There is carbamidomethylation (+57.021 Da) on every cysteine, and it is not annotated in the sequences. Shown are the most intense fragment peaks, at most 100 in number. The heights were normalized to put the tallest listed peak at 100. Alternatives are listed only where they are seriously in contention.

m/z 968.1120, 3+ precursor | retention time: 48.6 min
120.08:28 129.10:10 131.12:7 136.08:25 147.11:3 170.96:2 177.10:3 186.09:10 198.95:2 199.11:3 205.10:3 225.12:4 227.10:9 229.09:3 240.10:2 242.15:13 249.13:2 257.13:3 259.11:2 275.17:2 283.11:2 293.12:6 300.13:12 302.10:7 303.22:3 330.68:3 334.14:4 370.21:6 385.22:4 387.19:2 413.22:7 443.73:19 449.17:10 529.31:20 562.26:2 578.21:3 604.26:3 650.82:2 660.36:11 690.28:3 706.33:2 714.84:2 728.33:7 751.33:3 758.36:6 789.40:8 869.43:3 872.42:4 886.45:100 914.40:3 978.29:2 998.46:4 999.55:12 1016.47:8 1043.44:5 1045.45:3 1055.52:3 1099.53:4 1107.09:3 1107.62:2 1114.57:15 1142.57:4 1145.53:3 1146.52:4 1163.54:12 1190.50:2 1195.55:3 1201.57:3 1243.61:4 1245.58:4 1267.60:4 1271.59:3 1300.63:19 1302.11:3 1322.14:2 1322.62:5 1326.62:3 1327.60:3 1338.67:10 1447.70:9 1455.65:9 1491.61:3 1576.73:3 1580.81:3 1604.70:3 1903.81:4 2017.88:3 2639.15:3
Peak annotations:
- 120.08: immonium F
- 129.10: y1-H2O
- 136.08: immonium Y
- 147.11: y1
- 177.10: int. FG-CO
- 186.09: b2
- 199.11: int. PE-CO
- 205.10: int. FG
- 227.10: int. PE
- 229.09: int. NN
- 283.11: b3-NH3
- 293.12: int. YE
- 300.13: b3
- 302.10: int. GED
- 303.22: y2
- 330.68: y5++
- 334.14: int. EFG
- 385.22: a4
- 413.22: b4
- 443.73: y7++
- 449.17: int. FGED
- 529.31: y4
- 650.82: y11++
- 660.36: y5
- 728.33: b13++
- 789.40: y6
- 869.43: y7-NH3
- 872.42: b8
- 886.45: y7
- 998.46: b10-H2O
- 999.55: y8
- 1016.47: b10
- 1114.57: y9
- 1145.53: b11-H2O
- 1146.52: b11-NH3
- 1163.54: b11
- 1243.61: y10
- 1245.58: y21++
- 1300.63: y11
- 1302.11: y22++
- 1447.70: y12
- 1455.65: b13
- 1576.73: y13
- 1903.81: b17
Proposed sequence: ANNITKDDGSFYEFGEDIPEMPERK
Confidence in the match: 99%
Modifications: none; Calculated monoisotopic mass: 2901.3127 Da; Precursor mass error: +0.5 ppm; Explained intensity: 74%; Cleavages seen: 18 of 24; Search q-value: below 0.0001; Protein: Asparagine--tRNA ligase, cytoplasmic (LOC113503013, A0A7E5WIQ6); Species: Trichoplusia ni; Precursor neutral mass: 2901.314 Da

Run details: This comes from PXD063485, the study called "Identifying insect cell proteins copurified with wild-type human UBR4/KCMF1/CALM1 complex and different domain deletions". The sample originates from Trichoplusia ni. Recorded for this sample: strain: High Five cells; material: purified recombinant human UBR4/KCMF1/CALM1 complex with copurified insect proteins; extract: HisTrap affinity and size-exclusion purification. Enzyme used for proteolysis: trypsin. Spectra were recorded on Orbitrap Exploris 480 using HCD fragmentation.